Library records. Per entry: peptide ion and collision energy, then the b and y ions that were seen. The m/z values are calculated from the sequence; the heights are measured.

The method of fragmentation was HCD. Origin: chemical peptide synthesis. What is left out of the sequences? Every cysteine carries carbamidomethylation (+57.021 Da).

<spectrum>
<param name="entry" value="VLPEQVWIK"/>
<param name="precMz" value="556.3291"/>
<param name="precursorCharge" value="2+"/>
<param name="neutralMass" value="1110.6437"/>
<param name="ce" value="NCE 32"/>
<MZ>450.253 899.499 802.446 673.403 213.160 446.276 147.113 545.345 260.197 506.795</MZ>
<int>1.00 0.47 0.16 0.15 0.14 0.11 0.10 0.06 0.04 0.02</int>
<ion>"y7^2" "y7" "y6" "y5" "b2" "y3" "y1" "y4" "y2" "y8^2"</ion>
</spectrum>

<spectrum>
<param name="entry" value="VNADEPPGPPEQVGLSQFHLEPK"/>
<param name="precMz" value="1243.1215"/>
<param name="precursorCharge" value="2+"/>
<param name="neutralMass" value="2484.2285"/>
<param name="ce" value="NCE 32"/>
<MZ>979.013 244.166 853.449 1155.616 930.486 1705.891 214.119 623.351 780.352 1859.965 400.183 486.292 529.225 881.960 985.510 1608.838 373.208 770.420 1254.684 1762.912 285.156 626.278 898.478 1382.743 1957.018 723.331 877.405 1098.594</MZ>
<int>1.00 0.14 0.13 0.10 0.08 0.08 0.07 0.07 0.06 0.06 0.05 0.05 0.05 0.05 0.05 0.05 0.03 0.03 0.03 0.03 0.02 0.02 0.02 0.02 0.02 0.01 0.01 0.01</int>
<ion>"y18^2" "y2" "y15^2" "y10" "y17^2" "y15" "b2" "y5" "b8" "y17" "b4" "y4" "b5" "y16^2" "y8" "y14" "y3" "y6" "y11" "y16" "b3" "b6" "y7" "y12" "y18" "b7" "b9" "y9"</ion>
</spectrum>

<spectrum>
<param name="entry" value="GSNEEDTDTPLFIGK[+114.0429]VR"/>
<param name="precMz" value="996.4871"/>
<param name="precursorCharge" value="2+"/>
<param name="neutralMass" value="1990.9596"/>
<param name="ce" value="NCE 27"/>
<MZ>1043.636 573.347 1144.684 686.431 833.499 1259.711 1360.758 1475.785 949.338 175.119 388.146 517.189 733.263 848.290 1604.828 274.187 632.216 516.325 1419.627 259.104 946.583 1159.475 1306.543 924.460 522.322 572.846 802.918 867.439</MZ>
<int>1.00 0.54 0.28 0.26 0.23 0.19 0.16 0.16 0.13 0.09 0.08 0.07 0.07 0.07 0.07 0.06 0.06 0.05 0.04 0.03 0.03 0.03 0.03 0.02 0.01 0.01 0.01 0.01</int>
<ion>"y8" "y4" "y9" "y5" "y6" "y10" "y11" "y12" "b9" "y1" "b4" "b5" "b7" "b8" "y13" "y2" "b6" "y3" "b13" "b3" "y7" "b11" "b12" "y15^2" "y8^2" "y9^2" "y13^2" "y14^2"</ion>
</spectrum>

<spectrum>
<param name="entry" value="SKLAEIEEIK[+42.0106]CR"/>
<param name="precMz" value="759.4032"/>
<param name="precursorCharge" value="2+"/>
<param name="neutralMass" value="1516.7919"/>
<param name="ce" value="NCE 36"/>
<MZ>1189.588 1302.672 989.508 876.424 1118.551 216.134 747.382 618.339 329.218 175.119 505.255 400.255 529.298 335.150 715.887 642.382</MZ>
<int>1.00 0.69 0.64 0.63 0.60 0.51 0.31 0.27 0.26 0.21 0.16 0.08 0.08 0.07 0.03 0.02</int>
<ion>"y9" "y10" "y7" "y6" "y8" "b2" "y5" "y4" "b3" "y1" "y3" "b4" "b5" "y2" "y11^2" "b6"</ion>
</spectrum>

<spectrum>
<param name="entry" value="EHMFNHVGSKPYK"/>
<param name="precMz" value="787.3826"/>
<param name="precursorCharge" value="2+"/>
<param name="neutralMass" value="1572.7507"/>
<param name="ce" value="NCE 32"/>
<MZ>267.109 407.229 398.149 679.377 1307.656 1176.616 722.861 654.332 915.505 310.176 895.388 1167.536 796.320 1029.548 147.113 535.324 545.218 714.330 659.261 1039.441 584.272 622.356 632.798 952.409</MZ>
<int>1.00 1.00 0.55 0.41 0.35 0.34 0.31 0.22 0.22 0.18 0.18 0.18 0.17 0.17 0.15 0.12 0.10 0.09 0.07 0.05 0.04 0.04 0.04 0.04</int>
<ion>"b2" "y3" "b3" "y6" "y11" "y10" "y12^2" "y11^2" "y8" "y2" "b7" "b10" "b6" "y9" "y1" "y4" "b4" "b12^2" "b5" "b9" "b10^2" "y5" "b11^2" "b8"</ion>
</spectrum>

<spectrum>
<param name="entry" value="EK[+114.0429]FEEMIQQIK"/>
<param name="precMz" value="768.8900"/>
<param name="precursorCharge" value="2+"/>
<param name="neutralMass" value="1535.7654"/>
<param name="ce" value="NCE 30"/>
<MZ>1165.592 1018.524 889.481 516.314 372.188 629.398 147.113 260.197 519.256 388.255 704.369 1021.466 648.299 908.382 1149.525 777.341 511.237 575.266 583.300 1277.583 1390.667</MZ>
<int>1.00 0.57 0.45 0.43 0.33 0.30 0.29 0.27 0.23 0.21 0.07 0.07 0.06 0.06 0.05 0.03 0.02 0.02 0.02 0.02 0.02</int>
<ion>"y9" "y8" "y7" "y4" "b2" "y5" "y1" "y2" "b3" "y3" "y10^2" "b7" "b4" "b6" "b8" "b5" "b7^2" "b8^2" "y9^2" "b9" "b10"</ion>
</spectrum>

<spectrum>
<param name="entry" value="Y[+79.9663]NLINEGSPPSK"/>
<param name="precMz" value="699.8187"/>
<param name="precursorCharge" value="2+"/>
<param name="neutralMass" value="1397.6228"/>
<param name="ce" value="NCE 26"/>
<MZ>815.389 471.164 428.250 358.080 928.473 572.304 1041.557 701.346 584.248 331.198 515.282 827.333 971.387 147.113 698.291 234.145 521.282</MZ>
<int>1.00 0.85 0.79 0.68 0.56 0.26 0.24 0.20 0.14 0.08 0.07 0.07 0.06 0.04 0.03 0.02 0.02</int>
<ion>"y8" "b3" "y4" "b2" "y9" "y6" "y10" "y7" "b4" "y3" "y5" "b6" "b8" "y1" "b5" "y2" "y10^2"</ion>
</spectrum>

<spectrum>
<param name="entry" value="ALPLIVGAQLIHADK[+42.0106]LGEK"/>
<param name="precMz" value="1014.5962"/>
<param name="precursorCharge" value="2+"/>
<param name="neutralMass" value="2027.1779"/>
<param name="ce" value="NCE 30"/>
<MZ>922.536 1421.775 395.265 939.489 508.349 1520.843 282.181 1052.573 760.925 333.177 802.430 711.391 1165.658 1293.716 817.467 607.418 1364.753 147.113 616.366 731.393 446.261 976.619 664.439 735.476 863.535 185.128</MZ>
<int>1.00 0.65 0.53 0.53 0.43 0.40 0.34 0.29 0.24 0.22 0.21 0.18 0.18 0.18 0.14 0.13 0.13 0.12 0.11 0.11 0.07 0.07 0.05 0.05 0.05 0.04</int>
<ion>"y17^2" "y13" "b4" "y8" "b5" "y14" "b3" "y9" "y14^2" "y3" "y7" "y13^2" "y10" "y11" "y15^2" "b6" "y12" "y1" "y5" "y6" "y4" "b10" "b7" "b8" "b9" "b2"</ion>
</spectrum>

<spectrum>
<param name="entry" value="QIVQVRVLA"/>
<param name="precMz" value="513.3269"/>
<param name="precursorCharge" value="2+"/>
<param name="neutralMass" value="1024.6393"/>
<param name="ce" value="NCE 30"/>
<MZ>784.504 685.436 557.377 458.309 242.150 341.218 392.756 203.139 897.588 468.803 343.221 412.261 823.515 362.727 724.446</MZ>
<int>1.00 0.61 0.35 0.24 0.19 0.08 0.07 0.06 0.05 0.04 0.03 0.03 0.03 0.01 0.01</int>
<ion>"y7" "y6" "y5" "y4" "b2" "b3" "y7^2" "y2" "y8" "b8^2" "y6^2" "b7^2" "b7" "b6^2" "b6"</ion>
</spectrum>